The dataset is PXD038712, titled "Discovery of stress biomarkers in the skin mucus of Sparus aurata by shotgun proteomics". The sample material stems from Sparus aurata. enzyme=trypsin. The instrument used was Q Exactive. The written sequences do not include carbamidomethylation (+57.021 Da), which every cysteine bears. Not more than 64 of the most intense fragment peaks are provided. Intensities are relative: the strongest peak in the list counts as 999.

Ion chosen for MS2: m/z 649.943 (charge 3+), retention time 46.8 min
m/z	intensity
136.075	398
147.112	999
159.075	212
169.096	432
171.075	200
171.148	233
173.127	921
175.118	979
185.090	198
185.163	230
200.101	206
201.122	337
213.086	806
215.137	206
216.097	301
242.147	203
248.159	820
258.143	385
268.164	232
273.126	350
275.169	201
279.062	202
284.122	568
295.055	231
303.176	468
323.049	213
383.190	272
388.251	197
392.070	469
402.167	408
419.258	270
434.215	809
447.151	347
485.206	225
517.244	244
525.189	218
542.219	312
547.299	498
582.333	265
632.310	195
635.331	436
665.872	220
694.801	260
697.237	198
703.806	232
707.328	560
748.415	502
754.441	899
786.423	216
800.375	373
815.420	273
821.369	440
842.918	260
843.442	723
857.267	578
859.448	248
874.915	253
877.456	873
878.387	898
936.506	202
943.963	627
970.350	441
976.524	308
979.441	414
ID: GSNPDAPDTNTGNCLMQR
Match confidence: strong
Modifications: only the fixed ones
Molecular formula: C75H122N26O31S2
Intensity explained: 26%
Bond coverage: 9 of 17
From protein: Ankyrin repeat and FYVE domain containing 1 (ANKFY1, A0A671U098)
Residues: 454-471
Taxon: Sparus aurata
Neutral mass: 1946.807 Da
Fragment annotation:
136.075	398	?
147.112	999	?
159.075	212	?
169.096	432	?
171.075	200	?
171.148	233	?
173.127	921	?
175.118	979	y1
185.090	198	?
185.163	230	?
200.101	206	?
201.122	337	?
213.086	806	?
215.137	206	?
216.097	301	?
242.147	203	?
248.159	820	?
258.143	385	?
268.164	232	?
273.126	350	?
275.169	201	?
279.062	202	?
284.122	568	internal-PDA
295.055	231	?
303.176	468	y2
323.049	213	?
383.190	272	?
388.251	197	?
392.070	469	?
402.167	408	?
419.258	270	?
434.215	809	y3
447.151	347	?
485.206	225	?
517.244	244	?
525.189	218	b6-NH3
542.219	312	b6
547.299	498	y4
582.333	265	?
632.310	195	?
635.331	436	?
665.872	220	?
694.801	260	y12-H2O++
697.237	198	?
703.806	232	y12++
707.328	560	y5
748.415	502	?
754.441	899	?
786.423	216	?
800.375	373	?
815.420	273	?
821.369	440	y6
842.918	260	?
843.442	723	?
857.267	578	?
859.448	248	?
874.915	253	?
877.456	873	?
878.387	898	y7
936.506	202	?
943.963	627	?
970.350	441	?
976.524	308	?
979.441	414	y8
Probable second peptide in the scan: EEHGDECLVELTDSGKK, charge 3, m/z 649.30; its peaks: 147.112 y1 | 419.258 y4 | 635.331 y6 | 697.237 b6 | 748.415 y7 | 857.267 b7 | 877.456 y8 | 970.350 b8 | 976.524 y9